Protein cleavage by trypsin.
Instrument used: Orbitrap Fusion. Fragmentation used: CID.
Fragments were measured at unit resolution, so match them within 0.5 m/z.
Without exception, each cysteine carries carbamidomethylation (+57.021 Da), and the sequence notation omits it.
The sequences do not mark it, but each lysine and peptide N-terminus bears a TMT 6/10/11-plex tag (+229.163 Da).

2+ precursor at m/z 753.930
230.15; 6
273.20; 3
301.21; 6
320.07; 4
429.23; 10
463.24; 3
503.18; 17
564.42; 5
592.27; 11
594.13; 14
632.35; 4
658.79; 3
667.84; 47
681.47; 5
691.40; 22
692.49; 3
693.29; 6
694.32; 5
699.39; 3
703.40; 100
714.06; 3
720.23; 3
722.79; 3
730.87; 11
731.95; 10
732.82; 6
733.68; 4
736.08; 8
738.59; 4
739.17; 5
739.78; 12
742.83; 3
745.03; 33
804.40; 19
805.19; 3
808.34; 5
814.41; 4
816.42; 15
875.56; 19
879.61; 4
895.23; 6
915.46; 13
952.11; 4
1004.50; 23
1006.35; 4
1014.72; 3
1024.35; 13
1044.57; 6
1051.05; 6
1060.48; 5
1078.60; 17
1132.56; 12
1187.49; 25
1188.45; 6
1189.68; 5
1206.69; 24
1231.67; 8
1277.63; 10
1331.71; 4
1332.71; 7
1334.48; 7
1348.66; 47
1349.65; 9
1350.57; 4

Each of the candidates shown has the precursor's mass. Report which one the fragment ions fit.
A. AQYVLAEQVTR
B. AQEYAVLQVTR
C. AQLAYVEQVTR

A, peptide AQYVLAEQVTR. For the b and y ions, the match counts are 17 for A, 9 for B and 11 for C.

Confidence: 99%
Ion assignments: a1+ at 273.20, b1+ at 301.21, b2+ at 429.23, y4+ at 503.18, a3+ at 564.42, b3+ at 592.27, y5+ at 632.35, b4+ at 691.40, b4+ 13C at 692.49, y6+ at 703.40, p-H2O++ at 745.03, b5+ at 804.40, y7+ at 816.42, b6+ at 875.56, y8+ at 915.46, b7+ at 1004.50, y9-H2O+ at 1060.48, y9+ at 1078.60, b8+ at 1132.56, y10+ at 1206.69, b9+ at 1231.67, b10+ at 1332.71